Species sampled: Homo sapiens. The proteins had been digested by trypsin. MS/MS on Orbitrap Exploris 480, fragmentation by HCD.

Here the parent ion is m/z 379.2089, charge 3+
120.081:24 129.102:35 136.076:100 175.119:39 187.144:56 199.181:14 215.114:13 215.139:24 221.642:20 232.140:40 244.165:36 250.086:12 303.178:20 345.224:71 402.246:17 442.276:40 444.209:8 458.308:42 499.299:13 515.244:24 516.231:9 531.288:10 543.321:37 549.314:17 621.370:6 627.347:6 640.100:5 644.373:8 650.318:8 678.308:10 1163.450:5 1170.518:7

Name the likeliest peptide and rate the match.
KADEAYLIGR
Confidence in the match: 0.99

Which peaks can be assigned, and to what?
175.119	y(1) +R
232.140	y(2) +G
345.224	y(3) +I
458.308	y(4) +L
621.370	y(5) +Y
444.209	b(4)
515.244	b(5) +A
678.308	b(6) +Y
215.114	y(2)-NH3
650.318	a(6)
136.076	Imm-Y